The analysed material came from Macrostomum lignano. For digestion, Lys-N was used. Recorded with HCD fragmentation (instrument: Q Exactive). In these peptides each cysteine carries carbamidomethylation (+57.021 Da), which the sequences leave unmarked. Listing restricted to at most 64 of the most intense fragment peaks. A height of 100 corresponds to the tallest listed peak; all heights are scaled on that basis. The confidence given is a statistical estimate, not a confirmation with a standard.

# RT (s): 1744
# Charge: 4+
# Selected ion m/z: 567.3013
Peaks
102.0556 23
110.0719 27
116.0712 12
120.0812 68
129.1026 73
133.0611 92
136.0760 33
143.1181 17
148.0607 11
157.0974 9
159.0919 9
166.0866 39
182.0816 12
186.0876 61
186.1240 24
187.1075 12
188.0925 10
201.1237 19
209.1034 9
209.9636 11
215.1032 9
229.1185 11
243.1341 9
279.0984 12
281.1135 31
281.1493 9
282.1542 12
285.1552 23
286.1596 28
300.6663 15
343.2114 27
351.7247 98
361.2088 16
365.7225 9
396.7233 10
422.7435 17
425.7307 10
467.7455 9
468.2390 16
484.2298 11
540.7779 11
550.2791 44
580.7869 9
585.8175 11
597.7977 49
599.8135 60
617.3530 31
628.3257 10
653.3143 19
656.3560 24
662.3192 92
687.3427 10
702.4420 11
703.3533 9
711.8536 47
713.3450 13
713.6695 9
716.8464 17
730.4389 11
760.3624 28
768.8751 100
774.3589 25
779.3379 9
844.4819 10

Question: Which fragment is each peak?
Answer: 182.0816 y1 +Y | 361.2088 y5 2+ | 425.7307 y6 2+ +E | 540.7779 y8 2+ +TE | 597.7977 y9 2+ +N | 662.3192 y10 2+ +E | 711.8536 y11 2+ +V | 768.8751 y12 2+ +N | 617.3530 b5 | 730.4389 b6 +I | 365.7225 b6 2+ | 844.4819 b7 +N | 422.7435 b7 2+ | 653.3143 y10-H2O 2+ | 760.3624 y12-NH3 2+ | 300.6663 b5-NH3 2+ | 702.4420 a6 | 285.1552 internal GIN | 102.0556 imm E | 120.0812 imm F | 136.0760 imm Y

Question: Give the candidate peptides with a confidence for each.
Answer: KRFQGINVENTEENRRLY
Estimated confidence: confident, 99%

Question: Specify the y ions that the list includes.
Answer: y1, y5, y6, y8, y9, y10, y11 and y12.